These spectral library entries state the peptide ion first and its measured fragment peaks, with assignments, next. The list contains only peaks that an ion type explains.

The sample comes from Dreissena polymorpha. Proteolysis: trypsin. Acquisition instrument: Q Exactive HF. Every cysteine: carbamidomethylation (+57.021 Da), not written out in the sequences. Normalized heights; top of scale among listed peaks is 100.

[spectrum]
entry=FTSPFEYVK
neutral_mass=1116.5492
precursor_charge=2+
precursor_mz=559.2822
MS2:
[84.045, 3] [immonium E-18], [84.081, 5] [immonium K-17], [120.081, 100] [immonium F], [129.102, 9] [y(1)-18], [130.087, 6] [y(1)-17],
[136.075, 3] [immonium Y], [147.113, 11] [y(1)], [157.097, 6] [SP-28 internal], [167.081, 1] [SP-18 internal], [171.076, 4] [TS-18 internal],
[185.092, 4] [SP internal], [189.086, 1] [TS internal], [217.133, 8] [PF-28 internal], [221.128, 42] [a(2)], [231.113, 35] [b(2)-18],
[235.143, 2] [YV-28 internal], [245.129, 7] [PF internal], [246.181, 5] [y(2)], [249.123, 12] [b(2)], [263.137, 1] [YV internal],
[277.119, 3] [FE internal], [293.112, 1] [EY internal], [314.150, 6] [SPF-18 internal], [318.145, 8] [b(3)-18], [332.159, 4] [SPF internal],
[374.171, 19] [PFE internal], [391.708, 18] [y(6)^2+], [409.245, 12] [y(3)], [426.218, 3] [y(7)-18^2+], [433.209, 1] [b(4)],
[435.222, 1] [y(7)^2+], [440.180, 5] [FEY internal], [461.203, 9] [SPFE internal], [520.275, 4] [y(4)-18], [537.234, 12] [PFEY internal],
[636.302, 4] [PFEYV internal], [685.355, 13] [y(5)], [782.411, 21] [y(6)], [869.441, 25] [y(7)], [970.483, 6] [y(8)]
ID confidence: confident, 99%

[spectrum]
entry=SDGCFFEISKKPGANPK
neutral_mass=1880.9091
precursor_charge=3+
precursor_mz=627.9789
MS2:
[130.086, 9] [y(1)-17], [133.044, 15] [immonium C(cam)], [147.112, 19] [y(1)], [175.071, 32] [a(2)], [190.065, 7] [GC-28 internal],
[203.066, 45] [b(2)], [216.134, 19] [SK internal], [218.059, 18] [GC internal], [226.154, 13] [y(2)-18], [242.076, 5] [b(3)-18],
[244.165, 31] [y(2)], [257.197, 9] [KK internal], [260.088, 12] [b(3)], [267.149, 19] [FF-28 internal], [277.116, 26] [FE internal],
[292.162, 4] [y(6)^2+], [295.145, 17] [FF internal], [340.161, 21] [PGAN internal], [344.228, 10] [SKK internal], [358.209, 4] [y(3)],
[365.127, 4] [GCF internal], [420.122, 4] [b(4)], [424.185, 16] [FFE internal], [463.773, 10] [y(9)^2+], [486.268, 9] [y(5)],
[520.313, 13] [y(10)^2+], [566.291, 9] [y(6)-17], [575.832, 4] [y(11)-18^2+], [583.320, 100] [y(6)], [584.839, 16] [y(11)^2+],
[658.373, 23] [y(12)^2+], [711.418, 23] [y(7)], [731.904, 35] [y(13)^2+], [811.932, 5] [y(14)^2+], [839.506, 12] [y(8)],
[840.428, 17] [y(15)^2+], [926.542, 35] [y(9)], [1168.666, 13] [y(11)]
ID confidence: confident, 99%

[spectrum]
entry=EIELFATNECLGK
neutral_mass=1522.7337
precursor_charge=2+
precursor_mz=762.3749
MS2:
[120.081, 41] [immonium F], [129.102, 22] [y(1)-18], [130.086, 6] [y(1)-17], [147.113, 8] [y(1)], [204.135, 23] [y(2)],
[215.139, 100] [a(2)], [216.097, 5] [TN internal], [219.113, 3] [FA internal], [225.123, 44] [b(2)-18], [243.134, 58] [b(2)],
[244.092, 8] [NE internal], [317.218, 9] [y(3)], [354.165, 33] [b(3)-18], [372.176, 38] [b(3)], [390.202, 8] [ELF internal],
[404.123, 7] [NEC internal], [467.251, 12] [b(4)-18], [477.248, 27] [y(4)], [485.260, 7] [b(4)], [505.169, 5] [TNEC internal],
[606.290, 9] [y(5)], [720.334, 18] [y(6)], [821.382, 40] [y(7)], [874.408, 8] [y(8)-18], [892.421, 66] [y(8)],
[1021.470, 6] [y(9)-18], [1039.489, 53] [y(9)], [1152.568, 17] [y(10)], [1281.617, 12] [y(11)]
ID confidence: confident, 99%